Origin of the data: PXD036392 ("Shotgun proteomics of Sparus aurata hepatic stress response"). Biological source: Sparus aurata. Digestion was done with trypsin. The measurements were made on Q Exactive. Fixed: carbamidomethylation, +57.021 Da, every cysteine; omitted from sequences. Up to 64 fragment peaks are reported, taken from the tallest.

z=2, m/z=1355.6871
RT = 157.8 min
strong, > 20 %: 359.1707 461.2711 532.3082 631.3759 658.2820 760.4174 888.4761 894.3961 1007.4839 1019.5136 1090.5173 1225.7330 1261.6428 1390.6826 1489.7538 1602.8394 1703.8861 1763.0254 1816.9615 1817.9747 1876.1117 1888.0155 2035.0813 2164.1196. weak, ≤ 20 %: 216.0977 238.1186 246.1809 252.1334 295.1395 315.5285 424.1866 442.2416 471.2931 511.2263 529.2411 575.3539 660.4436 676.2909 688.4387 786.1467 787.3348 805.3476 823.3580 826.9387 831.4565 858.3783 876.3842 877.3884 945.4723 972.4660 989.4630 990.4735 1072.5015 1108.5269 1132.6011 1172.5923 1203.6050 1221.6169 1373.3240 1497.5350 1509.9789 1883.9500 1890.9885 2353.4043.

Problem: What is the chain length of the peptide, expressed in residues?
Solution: Number of residues: 26.

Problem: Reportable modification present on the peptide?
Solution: The answer is no.

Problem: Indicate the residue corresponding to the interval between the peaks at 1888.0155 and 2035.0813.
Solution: The distance between the peaks is 147.0658, which fits the residue mass of phenylalanine (F), 147.0684.

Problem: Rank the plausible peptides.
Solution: GPGTSFEFALTIVEELMGAEVASQVK, high

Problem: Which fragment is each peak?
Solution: 216.0977 [int. SQ], 246.1809 [y2], 295.1395 [b4-H2O], 424.1866 [int. FEF], 461.2711 [y4], 529.2411 [b6-H2O], 532.3082 [y5], 631.3759 [y6], 658.2820 [b7-H2O], 676.2909 [b7], 760.4174 [y7], 805.3476 [b8-H2O], 823.3580 [b8], 831.4565 [y8], 876.3842 [b9-H2O], 888.4761 [y9], 894.3961 [b9], 989.4630 [b10-H2O], 990.4735 [b10-H2O iso1], 1007.4839 [b10], 1019.5136 [y10], 1090.5173 [b11-H2O], 1108.5269 [b11], 1132.6011 [y11], 1203.6050 [b12-H2O], 1221.6169 [b12], 1261.6428 [y12], 1390.6826 [y13], 1489.7538 [y14], 1602.8394 [y15], 1703.8861 [y16], 1816.9615 [y17], 1817.9747 [y17 iso1], 1888.0155 [y18], 2035.0813 [y19], 2164.1196 [y20]

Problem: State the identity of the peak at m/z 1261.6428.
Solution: m/z 1261.6428, ion y12, the last 12 residues (ELMGAEVASQVK), charge 1+.

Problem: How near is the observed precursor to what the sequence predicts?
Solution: m/z calculated: 1355.6858. Resulting error: +0.9 ppm.

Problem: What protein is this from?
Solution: protein deglycase (PARK7, A0A671VZE2), residues 157 to 182.

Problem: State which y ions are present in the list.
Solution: y2, y4, y5, y6, y7, y8, y9, y10, y11, y12, y13, y14, y15, y16, y17, y18, y19 and y20.